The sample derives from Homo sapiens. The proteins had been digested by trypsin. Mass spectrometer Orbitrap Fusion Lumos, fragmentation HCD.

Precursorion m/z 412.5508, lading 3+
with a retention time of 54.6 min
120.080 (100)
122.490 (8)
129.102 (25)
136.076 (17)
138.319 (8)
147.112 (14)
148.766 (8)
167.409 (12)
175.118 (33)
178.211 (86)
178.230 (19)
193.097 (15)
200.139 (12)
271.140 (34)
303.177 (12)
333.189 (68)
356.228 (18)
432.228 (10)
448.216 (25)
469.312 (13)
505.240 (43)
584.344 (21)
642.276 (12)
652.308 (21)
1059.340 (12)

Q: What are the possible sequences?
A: LK(gg)IDFGDSAR
Est. probability: 99%

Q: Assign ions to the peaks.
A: {"120.080": "Imm-F", "175.118": "y(1)", "333.189": "y(3)", "356.228": "b(2)", "448.216": "y(4)", "469.312": "b(3)", "505.240": "y(5)", "584.344": "b(4)", "652.308": "y(6)"}

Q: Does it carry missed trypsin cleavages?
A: Zero.